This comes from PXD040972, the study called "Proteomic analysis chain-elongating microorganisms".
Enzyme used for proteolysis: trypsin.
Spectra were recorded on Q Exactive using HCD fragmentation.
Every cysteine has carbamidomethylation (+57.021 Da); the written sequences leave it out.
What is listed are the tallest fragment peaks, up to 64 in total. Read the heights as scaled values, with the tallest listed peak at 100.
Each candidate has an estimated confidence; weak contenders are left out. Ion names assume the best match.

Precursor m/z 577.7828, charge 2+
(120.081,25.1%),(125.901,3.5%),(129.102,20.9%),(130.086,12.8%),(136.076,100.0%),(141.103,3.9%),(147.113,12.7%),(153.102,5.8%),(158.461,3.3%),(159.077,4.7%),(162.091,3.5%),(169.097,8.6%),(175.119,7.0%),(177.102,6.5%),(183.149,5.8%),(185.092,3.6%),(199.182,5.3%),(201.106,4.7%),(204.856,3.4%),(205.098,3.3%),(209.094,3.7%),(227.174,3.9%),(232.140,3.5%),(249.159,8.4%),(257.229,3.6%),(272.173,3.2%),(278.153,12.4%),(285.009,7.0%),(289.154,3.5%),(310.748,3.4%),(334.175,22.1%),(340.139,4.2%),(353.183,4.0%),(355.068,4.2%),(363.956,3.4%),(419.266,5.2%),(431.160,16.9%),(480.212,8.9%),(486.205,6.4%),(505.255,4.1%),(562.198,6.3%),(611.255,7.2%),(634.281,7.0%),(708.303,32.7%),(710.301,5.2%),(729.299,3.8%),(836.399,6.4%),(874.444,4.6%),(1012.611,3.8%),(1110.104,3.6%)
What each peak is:
147.113	y1 +K
278.153	y2 +M
480.212	y4 +SD
611.255	y5 +M
708.303	y6 +P
334.175	b3 +LGY
129.102	y1-H2O
130.086	y1-NH3
153.102	b2-H2O
431.160	internal PMSD
562.198	internal PMSDM
136.076	Imm-Y
Leading candidate: LGYIPMSDMK (99%)
Elemental formula: C51H83N11O15S2
Calculated mass: 1153.5512 Da
Error: -0.1 ppm
Matched intensity: 57%
Residues the ladder does not order: L1-Y3, S7-D8